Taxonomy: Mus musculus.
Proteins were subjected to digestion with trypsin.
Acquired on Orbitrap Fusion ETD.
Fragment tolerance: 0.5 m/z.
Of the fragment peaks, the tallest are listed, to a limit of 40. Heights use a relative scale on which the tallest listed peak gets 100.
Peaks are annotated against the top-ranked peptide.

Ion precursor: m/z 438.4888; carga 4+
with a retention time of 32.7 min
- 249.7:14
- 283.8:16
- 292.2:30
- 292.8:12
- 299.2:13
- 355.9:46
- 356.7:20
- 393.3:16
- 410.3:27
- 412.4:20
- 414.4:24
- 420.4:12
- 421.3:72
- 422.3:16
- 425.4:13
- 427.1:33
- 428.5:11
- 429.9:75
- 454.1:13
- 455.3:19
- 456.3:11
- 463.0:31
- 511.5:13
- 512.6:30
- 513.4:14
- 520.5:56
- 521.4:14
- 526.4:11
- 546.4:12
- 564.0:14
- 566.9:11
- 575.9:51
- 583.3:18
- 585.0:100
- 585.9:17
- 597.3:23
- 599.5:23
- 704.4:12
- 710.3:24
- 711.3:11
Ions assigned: y6 at 710.3; y6²⁺ at 355.9; y7²⁺ +L at 412.4; y8²⁺ +T at 463.0; y9²⁺ +D at 520.5; y10²⁺ +E at 585.0; b5 at 455.3; b6 +Q at 583.3; b6²⁺ at 292.2; b8²⁺ +ED at 414.4; y6 13C at 711.3
Putative peptide: GGKVLQEDTLPDLHTK [99%]
Modifications: none | Intensity explained: 38% | Source protein: Basigin (Bsg, P18572) | Measured neutral mass: 1749.926 Da